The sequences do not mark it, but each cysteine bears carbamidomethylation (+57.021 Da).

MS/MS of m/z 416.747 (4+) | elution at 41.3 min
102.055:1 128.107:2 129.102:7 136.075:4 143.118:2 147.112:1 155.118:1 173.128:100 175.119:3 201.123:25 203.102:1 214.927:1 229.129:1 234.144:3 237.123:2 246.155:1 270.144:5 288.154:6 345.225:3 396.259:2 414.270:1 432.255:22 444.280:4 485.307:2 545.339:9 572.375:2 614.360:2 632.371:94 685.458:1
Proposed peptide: KLATATETYIKPISK
How sure: 90%
Modified residues: none
Molecular formula: C76H130N18O23
Monoisotopic mass: 1662.9556 Da
Matched intensity: 9%
Protein: Unconventional myosin-Va (Myo5a, Q99104)
Location: 379-393
Neutral mass: 1662.959 Da
Residues the ladder does not order: K1-T4, T6-Y9, P12-I13
Annotated peaks:
102.055 1 imm. E
128.107 2 none
129.102 7 y1-H2O
136.075 4 imm. Y
143.118 2 none
147.112 1 y1
155.118 1 none
173.128 100 none
175.119 3 none
201.123 25 none
203.102 1 none
214.927 1 none
229.129 1 none
234.144 3 y2
237.123 2 none
246.155 1 none
270.144 5 none
288.154 6 none
345.225 3 none
396.259 2 b4-H2O
414.270 1 b4
432.255 22 none
444.280 4 y4
485.307 2 b5
545.339 9 none
572.375 2 y5
614.360 2 none
632.371 94 none
685.458 1 y6

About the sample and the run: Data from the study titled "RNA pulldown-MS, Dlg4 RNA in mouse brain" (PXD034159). The sample was taken from Mus musculus. Conditions of this sample: material: brain lysate; extract: RNA pulldown eluate (biotin elution). Digestion was done with trypsin. MS instrument: Q Exactive HF.